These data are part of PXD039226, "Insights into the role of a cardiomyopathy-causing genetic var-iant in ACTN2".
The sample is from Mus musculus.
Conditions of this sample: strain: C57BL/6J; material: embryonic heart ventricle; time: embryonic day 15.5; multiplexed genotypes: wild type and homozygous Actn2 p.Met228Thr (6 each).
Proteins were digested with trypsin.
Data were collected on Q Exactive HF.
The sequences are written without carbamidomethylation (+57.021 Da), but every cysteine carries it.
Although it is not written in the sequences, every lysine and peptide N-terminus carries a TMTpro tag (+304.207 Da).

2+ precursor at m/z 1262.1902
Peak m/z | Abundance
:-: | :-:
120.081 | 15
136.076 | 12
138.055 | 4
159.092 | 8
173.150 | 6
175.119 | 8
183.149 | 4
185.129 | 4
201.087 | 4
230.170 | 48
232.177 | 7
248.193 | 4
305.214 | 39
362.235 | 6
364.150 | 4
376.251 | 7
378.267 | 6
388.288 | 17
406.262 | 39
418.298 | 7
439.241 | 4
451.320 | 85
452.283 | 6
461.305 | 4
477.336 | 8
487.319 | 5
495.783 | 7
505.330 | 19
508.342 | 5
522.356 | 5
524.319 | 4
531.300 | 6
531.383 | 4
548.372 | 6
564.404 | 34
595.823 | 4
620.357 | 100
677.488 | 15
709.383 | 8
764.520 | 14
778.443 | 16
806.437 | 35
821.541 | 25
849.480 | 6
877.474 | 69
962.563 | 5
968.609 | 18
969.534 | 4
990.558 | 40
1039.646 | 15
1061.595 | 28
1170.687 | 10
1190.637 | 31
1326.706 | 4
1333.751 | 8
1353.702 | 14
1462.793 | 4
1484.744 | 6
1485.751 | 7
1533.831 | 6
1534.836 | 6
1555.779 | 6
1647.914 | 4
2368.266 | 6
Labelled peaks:
451.32: y1
564.40: y2
677.49: y3
764.52: y4
821.54: y5
968.61: y6
1039.65: y7
1170.69: y8
1333.75: y9
1462.79: y10
1533.83: y11
406.26: b1
505.33: b2
620.36: b3
806.44: b4
877.47: b5
990.56: b6
1061.60: b7
1190.64: b8
1353.70: b9
1484.74: b10
1555.78: b11
487.32: b2-H2O
378.27: a1
477.34: a2
778.44: a4
849.48: a5
962.56: a6
185.13: internal-AL
201.09: internal-AE
364.15: internal-AEY
120.08: F immonium
136.08: Y immonium
159.09: W immonium
305.21: intact tag
1485.75: b10 isotope
1534.84: y11 isotope
Sequences that fit:
1. TVDWALAEYMAFGSLLK [99%]
Theoretical neutral mass: 2522.3740 Da | Cleavages seen: 16 of 16 | Neutral mass: 2522.366 Da